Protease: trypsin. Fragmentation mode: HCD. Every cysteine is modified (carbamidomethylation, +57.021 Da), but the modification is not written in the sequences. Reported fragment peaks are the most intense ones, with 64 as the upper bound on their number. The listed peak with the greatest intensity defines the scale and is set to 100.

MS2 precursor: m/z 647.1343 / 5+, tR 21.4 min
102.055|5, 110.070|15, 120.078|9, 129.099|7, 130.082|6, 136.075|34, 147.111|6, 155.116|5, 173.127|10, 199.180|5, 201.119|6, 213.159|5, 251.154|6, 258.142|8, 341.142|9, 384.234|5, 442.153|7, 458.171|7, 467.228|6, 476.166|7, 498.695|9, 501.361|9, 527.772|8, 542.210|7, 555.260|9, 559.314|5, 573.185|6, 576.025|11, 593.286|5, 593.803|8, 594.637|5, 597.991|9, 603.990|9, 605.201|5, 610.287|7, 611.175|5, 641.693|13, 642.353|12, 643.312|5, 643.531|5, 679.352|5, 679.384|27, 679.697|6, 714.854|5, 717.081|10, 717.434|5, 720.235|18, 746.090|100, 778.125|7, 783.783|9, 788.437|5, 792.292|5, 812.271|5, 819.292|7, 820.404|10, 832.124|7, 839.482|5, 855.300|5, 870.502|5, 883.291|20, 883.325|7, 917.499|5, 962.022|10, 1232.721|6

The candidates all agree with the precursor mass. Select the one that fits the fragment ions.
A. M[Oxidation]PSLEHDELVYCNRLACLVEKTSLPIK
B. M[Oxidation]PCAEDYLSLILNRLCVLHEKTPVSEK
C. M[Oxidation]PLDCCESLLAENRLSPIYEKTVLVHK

B = M[Oxidation]PCAEDYLSLILNRLCVLHEKTPVSEK.

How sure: near certain
Identified fragments: 147.111 [y1]; 559.314 [y5]; 788.437 [y7]; 917.499 [y8]; 527.772 [y9++]; 603.990 [y15+++]; 962.022 [y16++]; 641.693 [y16+++]; 679.384 [y17+++]; 717.081 [y18+++]; 746.090 [y19+++]; 783.783 [y20+++]; 476.166 [b4]; 605.201 [b5]; 720.235 [b6]; 883.291 [b7]; 258.142 [y2-H2O]; 642.353 [y6-H2O]; 855.300 [a7]; 643.531 [precursor-H2O^5]; 213.159 [internal VL]; 384.234 [internal LNR]; 458.171 [internal PCAE]; 102.055 [imm(E)]; 110.070 [imm(H)]; 136.075 [imm(Y)]